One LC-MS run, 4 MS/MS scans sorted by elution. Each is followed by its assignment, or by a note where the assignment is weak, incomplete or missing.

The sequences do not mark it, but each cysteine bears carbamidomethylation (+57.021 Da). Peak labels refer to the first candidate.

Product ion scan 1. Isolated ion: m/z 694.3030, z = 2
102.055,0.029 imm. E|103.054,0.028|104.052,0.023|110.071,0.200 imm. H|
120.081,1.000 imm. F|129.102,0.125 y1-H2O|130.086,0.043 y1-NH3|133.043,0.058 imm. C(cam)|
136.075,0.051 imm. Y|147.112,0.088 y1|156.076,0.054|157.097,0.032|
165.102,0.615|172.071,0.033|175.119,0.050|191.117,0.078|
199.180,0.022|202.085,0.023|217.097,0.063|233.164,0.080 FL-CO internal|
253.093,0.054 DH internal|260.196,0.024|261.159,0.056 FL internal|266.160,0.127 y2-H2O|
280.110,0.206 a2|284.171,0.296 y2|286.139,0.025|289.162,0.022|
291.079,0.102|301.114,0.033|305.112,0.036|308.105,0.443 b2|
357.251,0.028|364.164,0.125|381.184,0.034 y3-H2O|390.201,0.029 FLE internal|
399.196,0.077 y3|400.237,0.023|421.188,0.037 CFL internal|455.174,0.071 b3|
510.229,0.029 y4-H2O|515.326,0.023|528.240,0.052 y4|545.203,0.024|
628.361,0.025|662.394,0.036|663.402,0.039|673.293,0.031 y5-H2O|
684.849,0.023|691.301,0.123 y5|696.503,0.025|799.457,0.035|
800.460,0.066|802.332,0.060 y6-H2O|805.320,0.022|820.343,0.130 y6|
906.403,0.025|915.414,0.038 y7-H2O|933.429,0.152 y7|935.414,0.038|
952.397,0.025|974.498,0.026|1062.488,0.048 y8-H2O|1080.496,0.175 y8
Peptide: FCFLEYEDHK
Probability: 0.99
Mods: only the fixed ones
Molecular formula: C64H86N14O19S
Theoretical neutral mass: 1386.5914 Da

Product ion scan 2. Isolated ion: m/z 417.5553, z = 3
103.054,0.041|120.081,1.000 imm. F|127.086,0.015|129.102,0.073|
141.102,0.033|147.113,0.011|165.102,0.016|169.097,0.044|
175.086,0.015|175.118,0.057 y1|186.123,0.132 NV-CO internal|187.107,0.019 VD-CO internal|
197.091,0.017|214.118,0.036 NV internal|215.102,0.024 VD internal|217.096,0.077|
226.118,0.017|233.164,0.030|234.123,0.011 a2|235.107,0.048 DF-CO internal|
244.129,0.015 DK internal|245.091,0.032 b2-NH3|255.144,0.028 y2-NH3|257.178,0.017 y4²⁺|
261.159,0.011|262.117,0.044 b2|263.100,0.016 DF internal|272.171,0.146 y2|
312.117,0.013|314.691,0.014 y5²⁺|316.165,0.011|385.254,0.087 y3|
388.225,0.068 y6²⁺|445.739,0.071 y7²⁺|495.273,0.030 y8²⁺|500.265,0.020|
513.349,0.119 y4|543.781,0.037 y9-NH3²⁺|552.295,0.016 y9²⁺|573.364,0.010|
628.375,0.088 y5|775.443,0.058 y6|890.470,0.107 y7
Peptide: FNVDFDKLPR
Probability: 0.99
Mods: none
Molecular formula: C58H87N15O16
Theoretical neutral mass: 1249.6455 Da
Protein match: E3 ubiquitin-protein ligase RNF213 (RNF213, Q63HN8)

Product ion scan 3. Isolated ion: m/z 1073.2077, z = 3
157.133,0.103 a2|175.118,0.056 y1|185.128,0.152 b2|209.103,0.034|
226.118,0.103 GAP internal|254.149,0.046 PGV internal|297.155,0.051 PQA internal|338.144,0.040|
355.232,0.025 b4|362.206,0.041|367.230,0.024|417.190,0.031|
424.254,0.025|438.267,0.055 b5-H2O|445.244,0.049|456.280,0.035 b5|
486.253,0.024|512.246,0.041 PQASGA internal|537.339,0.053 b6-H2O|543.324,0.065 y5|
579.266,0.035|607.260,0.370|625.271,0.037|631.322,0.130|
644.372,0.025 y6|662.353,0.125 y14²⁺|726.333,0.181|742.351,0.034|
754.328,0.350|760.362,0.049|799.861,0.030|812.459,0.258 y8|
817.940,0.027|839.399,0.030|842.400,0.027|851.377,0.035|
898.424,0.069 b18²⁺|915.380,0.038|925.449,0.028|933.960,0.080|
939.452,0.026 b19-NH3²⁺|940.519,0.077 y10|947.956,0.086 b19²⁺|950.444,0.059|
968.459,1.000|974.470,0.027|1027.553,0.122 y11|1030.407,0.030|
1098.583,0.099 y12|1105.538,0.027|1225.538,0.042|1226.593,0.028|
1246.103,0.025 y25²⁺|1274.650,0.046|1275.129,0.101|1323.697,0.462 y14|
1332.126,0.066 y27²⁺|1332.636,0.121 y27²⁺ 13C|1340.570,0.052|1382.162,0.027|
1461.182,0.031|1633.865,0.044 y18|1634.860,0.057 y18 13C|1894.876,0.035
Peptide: ALLGTVN[+0.9840]GGPQHWHDGPGVPQASGAPATPSALR
Probability: 0.80
Competing matches: ALLGTVNGGPQ[+0.9840]HWHDGPGVPQASGAPATPSALR (0.20)
The fragments leave the site open.
Protein match: Zinc transporter ZIP1 (SLC39A1, Q9NY26)

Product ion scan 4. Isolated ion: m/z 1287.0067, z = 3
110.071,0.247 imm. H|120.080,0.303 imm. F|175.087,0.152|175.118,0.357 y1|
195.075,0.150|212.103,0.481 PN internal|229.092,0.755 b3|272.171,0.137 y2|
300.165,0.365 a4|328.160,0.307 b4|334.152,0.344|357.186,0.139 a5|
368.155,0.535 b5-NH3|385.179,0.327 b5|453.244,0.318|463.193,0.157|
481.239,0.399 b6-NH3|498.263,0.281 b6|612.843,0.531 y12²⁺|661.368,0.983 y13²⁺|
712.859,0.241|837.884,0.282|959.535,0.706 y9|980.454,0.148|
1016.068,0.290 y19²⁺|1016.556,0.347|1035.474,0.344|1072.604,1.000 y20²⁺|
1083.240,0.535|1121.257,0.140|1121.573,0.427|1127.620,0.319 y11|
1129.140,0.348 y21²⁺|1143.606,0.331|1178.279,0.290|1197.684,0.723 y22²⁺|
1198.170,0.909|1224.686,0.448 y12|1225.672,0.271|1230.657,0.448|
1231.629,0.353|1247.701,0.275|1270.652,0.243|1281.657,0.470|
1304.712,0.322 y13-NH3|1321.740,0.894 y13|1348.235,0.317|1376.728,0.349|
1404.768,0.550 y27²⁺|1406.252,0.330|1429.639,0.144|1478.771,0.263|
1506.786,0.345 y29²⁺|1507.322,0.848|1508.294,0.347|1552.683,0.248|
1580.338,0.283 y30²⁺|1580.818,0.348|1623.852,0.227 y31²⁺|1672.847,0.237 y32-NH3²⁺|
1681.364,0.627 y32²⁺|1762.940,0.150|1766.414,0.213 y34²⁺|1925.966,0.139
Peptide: GGNVGIN[+0.9840]SFGFGGSNVHIILRPNTQPPPAPAPHATLPR
Probability: 0.65
Competing matches: GGNVGINSFGFGGSN[+0.9840]VHIILRPNTQPPPAPAPHATLPR (0.10); GGNVGINSFGFGGSNVHIILRPN[+0.9840]TQPPPAPAPHATLPR (0.05)
The fragments leave the site open.
Protein match: Fatty acid synthase (FASN, P49327)

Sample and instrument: Organism(s): Homo sapiens. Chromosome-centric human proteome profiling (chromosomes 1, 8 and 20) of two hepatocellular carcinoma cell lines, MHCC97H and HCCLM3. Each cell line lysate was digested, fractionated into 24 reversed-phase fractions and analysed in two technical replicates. Acquired with HCD fragmentation.